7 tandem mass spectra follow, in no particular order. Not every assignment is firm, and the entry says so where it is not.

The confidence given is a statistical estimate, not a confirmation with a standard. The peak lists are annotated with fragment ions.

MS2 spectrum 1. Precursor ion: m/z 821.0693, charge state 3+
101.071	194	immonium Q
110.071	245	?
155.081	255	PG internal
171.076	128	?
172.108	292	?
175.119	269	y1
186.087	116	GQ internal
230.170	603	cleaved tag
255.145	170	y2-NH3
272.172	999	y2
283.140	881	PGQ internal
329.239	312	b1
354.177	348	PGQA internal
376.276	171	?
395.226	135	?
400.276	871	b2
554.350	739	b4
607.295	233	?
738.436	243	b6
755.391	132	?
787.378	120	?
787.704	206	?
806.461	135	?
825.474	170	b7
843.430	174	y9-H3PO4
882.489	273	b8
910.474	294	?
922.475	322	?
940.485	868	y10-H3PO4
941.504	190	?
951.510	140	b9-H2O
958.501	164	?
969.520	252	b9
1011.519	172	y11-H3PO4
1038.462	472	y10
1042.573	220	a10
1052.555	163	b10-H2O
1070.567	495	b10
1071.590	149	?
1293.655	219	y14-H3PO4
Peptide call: [TMT6plex]-VAPGPSSGSTPGQAPGSSALSS[Phospho]PR (favoured); [TMT6plex]-VAPGPSSGSTPGQAPGSS[Phospho]ALSSPR (outside chance); [TMT6plex]-VAPGPSSGSTPGQAPGS[Phospho]SALSSPR (outside chance); [TMT6plex]-VAPGPSSGSTPGQAPGSSALS[Phospho]SPR (outside chance)
Positional isomers that this scan does not fully resolve.

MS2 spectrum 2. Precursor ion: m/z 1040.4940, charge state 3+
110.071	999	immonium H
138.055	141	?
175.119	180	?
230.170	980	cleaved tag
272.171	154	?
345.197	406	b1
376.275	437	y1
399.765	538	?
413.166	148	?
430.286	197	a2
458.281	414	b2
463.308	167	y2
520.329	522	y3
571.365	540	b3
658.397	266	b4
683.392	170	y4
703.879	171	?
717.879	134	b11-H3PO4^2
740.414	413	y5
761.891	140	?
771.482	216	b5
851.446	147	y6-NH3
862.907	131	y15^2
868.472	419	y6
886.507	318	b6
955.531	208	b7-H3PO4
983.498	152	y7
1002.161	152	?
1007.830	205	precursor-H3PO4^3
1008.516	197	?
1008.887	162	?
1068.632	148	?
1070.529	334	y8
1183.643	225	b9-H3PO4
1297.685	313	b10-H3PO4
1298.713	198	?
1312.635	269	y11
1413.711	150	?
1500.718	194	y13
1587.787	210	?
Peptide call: [TMT6plex]-DLISLDS[Phospho]IDNHSSTGGQSDQGYGSK[TMT6plex] (secure)

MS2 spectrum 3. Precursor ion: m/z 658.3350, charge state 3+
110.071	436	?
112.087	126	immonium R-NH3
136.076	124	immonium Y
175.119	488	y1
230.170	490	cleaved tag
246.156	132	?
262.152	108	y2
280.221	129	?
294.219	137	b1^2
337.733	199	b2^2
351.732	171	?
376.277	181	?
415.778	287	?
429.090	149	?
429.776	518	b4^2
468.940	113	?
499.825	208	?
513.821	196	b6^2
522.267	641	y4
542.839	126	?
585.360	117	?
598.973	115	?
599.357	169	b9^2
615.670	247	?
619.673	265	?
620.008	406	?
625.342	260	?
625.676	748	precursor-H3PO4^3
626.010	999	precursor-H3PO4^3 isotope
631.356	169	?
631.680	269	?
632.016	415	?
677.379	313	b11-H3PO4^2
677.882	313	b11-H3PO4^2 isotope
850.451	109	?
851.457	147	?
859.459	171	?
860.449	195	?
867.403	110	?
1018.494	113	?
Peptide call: [TMT6plex]-K[TMT6plex]SPSPAGGGSS[Phospho]PYSR (probable); [TMT6plex]-K[TMT6plex]SPSPAGGGS[Phospho]SPYSR (outside chance)
Positional isomers that this scan does not fully resolve.

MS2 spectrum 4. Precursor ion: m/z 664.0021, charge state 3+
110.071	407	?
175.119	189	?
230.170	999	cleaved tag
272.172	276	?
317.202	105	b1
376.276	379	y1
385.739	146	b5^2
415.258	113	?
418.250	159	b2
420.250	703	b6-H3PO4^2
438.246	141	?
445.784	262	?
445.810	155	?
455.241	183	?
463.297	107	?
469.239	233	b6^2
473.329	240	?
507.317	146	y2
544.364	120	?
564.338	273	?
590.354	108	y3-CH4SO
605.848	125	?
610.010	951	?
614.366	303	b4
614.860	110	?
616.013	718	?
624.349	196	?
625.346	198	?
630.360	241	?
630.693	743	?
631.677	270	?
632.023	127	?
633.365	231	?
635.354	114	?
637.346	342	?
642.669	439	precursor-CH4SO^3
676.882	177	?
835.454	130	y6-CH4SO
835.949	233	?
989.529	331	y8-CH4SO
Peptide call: [TMT6plex]-STPVRS[Phospho]PGGSTM[Oxidation]MK[TMT6plex] (probable)

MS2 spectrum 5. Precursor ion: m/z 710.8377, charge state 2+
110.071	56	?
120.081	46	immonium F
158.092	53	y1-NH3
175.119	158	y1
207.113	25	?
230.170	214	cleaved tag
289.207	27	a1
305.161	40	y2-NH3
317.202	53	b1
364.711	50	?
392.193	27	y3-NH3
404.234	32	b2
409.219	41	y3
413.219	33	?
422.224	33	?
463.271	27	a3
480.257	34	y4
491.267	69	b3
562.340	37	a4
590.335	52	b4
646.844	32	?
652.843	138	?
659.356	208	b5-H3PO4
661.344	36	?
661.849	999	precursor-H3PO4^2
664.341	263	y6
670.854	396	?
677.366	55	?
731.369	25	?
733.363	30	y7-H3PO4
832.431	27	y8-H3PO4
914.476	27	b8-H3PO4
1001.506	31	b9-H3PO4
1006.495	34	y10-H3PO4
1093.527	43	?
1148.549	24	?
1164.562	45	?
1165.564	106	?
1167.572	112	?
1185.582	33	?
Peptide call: [TMT6plex]-SSSVS[Phospho]PSASFR (probable)

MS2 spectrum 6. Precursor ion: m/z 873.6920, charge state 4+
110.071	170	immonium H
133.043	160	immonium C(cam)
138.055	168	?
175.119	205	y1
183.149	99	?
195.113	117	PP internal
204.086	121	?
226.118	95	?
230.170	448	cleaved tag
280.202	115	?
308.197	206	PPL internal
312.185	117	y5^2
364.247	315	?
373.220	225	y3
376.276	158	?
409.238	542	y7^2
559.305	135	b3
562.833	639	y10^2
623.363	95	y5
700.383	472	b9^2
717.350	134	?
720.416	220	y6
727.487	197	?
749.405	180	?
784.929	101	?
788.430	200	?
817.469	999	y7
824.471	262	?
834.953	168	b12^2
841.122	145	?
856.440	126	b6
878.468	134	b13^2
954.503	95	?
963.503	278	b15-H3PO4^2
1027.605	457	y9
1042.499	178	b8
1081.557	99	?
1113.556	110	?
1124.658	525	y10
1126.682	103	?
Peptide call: [TMT6plex]-NQSPAEADK[TMT6plex]PATSTS[Phospho]PSC[Carbamidomethyl]PPLPPHLPTR (favoured); [TMT6plex]-NQSPAEADK[TMT6plex]PATSTSPS[Phospho]C[Carbamidomethyl]PPLPPHLPTR (outside chance); [TMT6plex]-NQSPAEADK[TMT6plex]PATST[Phospho]SPSC[Carbamidomethyl]PPLPPHLPTR (outside chance); [TMT6plex]-NQSPAEADK[TMT6plex]PATS[Phospho]TSPSC[Carbamidomethyl]PPLPPHLPTR (outside chance)
Positional isomers that this scan does not fully resolve.

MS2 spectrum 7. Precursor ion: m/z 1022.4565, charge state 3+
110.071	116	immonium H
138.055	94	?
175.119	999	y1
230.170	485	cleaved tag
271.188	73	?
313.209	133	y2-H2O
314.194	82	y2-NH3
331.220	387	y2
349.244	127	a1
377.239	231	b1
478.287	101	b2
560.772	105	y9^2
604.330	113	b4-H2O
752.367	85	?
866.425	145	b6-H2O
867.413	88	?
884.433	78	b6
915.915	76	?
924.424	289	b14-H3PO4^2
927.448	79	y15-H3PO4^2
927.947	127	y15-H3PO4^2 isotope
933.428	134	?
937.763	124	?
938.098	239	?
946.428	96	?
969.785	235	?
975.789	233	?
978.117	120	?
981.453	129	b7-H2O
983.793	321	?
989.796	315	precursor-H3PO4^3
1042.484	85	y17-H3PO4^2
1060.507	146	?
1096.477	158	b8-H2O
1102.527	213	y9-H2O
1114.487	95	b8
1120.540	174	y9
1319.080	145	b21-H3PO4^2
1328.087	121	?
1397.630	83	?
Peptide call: [TMT6plex]-FTGSFDDDT[Phospho]ELHRDPYGEEVDRR (favoured); [TMT6plex]-FTGS[Phospho]FDDDTELHRDPYGEEVDRR (outside chance)
Positional isomers that this scan does not fully resolve.

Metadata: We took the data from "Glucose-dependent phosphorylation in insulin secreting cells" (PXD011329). Sample origin: Rattus norvegicus. The study asks how glucose stimulation changes protein phosphorylation and kinase activity over time in insulin-secreting rat beta-cells. INS-1E cells were exposed to high glucose (16.7 mM) or kept at low glucose (2.5 mM) for 5, 30 and 60 min. Samples were TMT10plex-multiplexed, so each run holds several conditions, and both phospho-enriched and non-enriched fractions were analysed. enzyme=trypsin. Acquisition instrument: LTQ Orbitrap Elite.